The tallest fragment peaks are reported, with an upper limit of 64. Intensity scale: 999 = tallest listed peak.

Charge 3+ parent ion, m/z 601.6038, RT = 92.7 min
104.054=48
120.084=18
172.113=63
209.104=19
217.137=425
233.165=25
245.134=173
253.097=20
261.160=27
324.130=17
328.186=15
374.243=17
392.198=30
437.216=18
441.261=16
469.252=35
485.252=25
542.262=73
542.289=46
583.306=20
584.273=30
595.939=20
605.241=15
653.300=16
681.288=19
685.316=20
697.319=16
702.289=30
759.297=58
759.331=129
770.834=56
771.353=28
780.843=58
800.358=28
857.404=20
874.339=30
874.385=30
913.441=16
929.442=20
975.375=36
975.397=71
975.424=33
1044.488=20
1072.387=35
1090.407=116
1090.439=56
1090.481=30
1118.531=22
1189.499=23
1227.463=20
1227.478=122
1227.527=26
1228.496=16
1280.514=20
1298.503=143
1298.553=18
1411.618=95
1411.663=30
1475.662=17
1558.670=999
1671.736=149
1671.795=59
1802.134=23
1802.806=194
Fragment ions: 485.252: y3; 542.262: y4; 759.331: y6; 874.339: y7; 975.397: y8; 1090.439: y9; 1227.478: y10; 1298.503: y11; 1411.618: y12; 1558.670: y13; 1671.736: y14; 245.134: b2; 392.198: b3; 929.442: b8; 1044.488: b9; 605.241: y10-H2O²⁺; 1280.514: y11-H2O; 770.834: y13-H2O²⁺; 217.137: a2; 595.939: precursor-NH3³⁺; 209.104: AH internal; 233.165: IF-CO internal; 261.160: IF internal; 324.130: AHD internal; 374.243: IFL internal; 437.216: LAHD internal; 469.252: FLAH internal; 104.054: immonium M
Possible identities:
  MIFLAHDTDGC(+57.02)GYFR: 99%
Chemical formula: C80H115N21O23S2
Theoretical neutral mass: 1801.7916 Da
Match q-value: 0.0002
Precursor neutral mass: 1801.790 Da
Order taken from the database: G10-C11, Y13-R15

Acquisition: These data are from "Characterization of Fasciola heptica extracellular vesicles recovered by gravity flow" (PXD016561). Organism(s): Fasciola hepatica. Digestion of the proteins employed trypsin.